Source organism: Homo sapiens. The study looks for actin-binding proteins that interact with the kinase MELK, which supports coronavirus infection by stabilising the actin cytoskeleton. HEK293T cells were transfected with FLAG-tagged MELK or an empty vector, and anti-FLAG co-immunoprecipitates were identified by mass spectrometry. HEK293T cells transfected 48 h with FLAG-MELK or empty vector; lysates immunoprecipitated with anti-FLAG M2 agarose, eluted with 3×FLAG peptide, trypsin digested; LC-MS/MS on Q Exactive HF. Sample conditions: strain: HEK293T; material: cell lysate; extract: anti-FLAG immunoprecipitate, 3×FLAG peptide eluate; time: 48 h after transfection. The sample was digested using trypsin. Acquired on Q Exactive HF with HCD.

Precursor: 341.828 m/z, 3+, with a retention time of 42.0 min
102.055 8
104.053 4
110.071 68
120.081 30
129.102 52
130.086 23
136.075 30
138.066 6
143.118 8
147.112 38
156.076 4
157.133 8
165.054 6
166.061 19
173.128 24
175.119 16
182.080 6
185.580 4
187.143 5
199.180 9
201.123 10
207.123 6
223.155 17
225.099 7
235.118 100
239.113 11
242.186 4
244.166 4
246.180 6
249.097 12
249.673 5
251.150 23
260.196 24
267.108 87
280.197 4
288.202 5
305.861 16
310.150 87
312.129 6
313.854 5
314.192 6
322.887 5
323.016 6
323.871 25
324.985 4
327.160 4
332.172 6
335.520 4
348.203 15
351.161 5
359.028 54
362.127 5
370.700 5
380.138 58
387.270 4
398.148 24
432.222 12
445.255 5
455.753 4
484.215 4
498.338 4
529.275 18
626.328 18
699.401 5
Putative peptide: HEMPPHIY
Confidence: 0.99
Alternatives: none in contention
PTMs: none | Elemental formula: C47H66N12O12S | Cleavages seen: 5 of 7 | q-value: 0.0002 | Neutral mass: 1022.462 Da | Order not fixed by the main ion series: H1-E2, H6-I7
Peaks accounted for:
- 267.11: b2
- 110.07: immonium H
- 380.14: b3-H2O
- 136.08: immonium Y
- 398.15: b3
- 529.28: y4
- 626.33: y5
- 348.20: PHI internal
- 432.22: y3
- 249.10: b2-H2O
- 239.11: a2
- 102.06: immonium E
- 182.08: y1
- 332.17: PPH internal
- 445.26: PPHI internal
- 104.05: immonium M